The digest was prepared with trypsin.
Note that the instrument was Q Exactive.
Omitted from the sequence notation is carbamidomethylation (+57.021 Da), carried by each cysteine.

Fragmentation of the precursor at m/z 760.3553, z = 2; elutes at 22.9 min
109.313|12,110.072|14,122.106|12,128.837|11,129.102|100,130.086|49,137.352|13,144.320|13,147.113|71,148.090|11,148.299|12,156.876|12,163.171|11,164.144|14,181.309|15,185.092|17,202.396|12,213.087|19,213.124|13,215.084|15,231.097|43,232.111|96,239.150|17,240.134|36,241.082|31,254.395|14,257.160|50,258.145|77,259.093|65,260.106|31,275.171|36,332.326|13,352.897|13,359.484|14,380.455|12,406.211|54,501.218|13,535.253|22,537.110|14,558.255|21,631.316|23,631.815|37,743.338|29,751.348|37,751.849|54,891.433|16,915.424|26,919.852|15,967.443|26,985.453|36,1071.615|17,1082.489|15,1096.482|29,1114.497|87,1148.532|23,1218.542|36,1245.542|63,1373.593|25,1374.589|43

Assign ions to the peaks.
129.102 y1-H2O+ | 232.111 int. MQ-CO | 1114.497 b9+ | 258.145 y2-NH3+ | 147.113 y1+ | 259.093 b2+ | 1245.542 b10+ | 406.211 y3+ | 751.849 precursor-NH3++ | 257.160 y2-H2O+ | 130.086 y1-NH3+ | 231.097 a2+ | 751.348 precursor-H2O++ | 985.453 b8+ | 275.171 y2+ | 241.082 b2-H2O+ | 260.106 int. MQ | 1096.482 b9-H2O+ | 967.443 b8-H2O+ | 1373.593 b11+ | 1148.532 y9+ | 631.316 y10++ | 535.253 y4+ | 891.433 y7+ | 501.218 b4+

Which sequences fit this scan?
EELEQREAEMQK
P(correct): 0.99

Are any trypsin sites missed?
The number of missed sites is 1: after R6.

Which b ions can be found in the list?
b2, b4, b8, b9, b10 and b11.

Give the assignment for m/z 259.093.
What appears at m/z 259.093 is b2+, namely the first 2 residues (EE), charge 1+.

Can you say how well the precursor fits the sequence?
Taking 760.3565 as the calculated m/z, the error equals -1.6 ppm.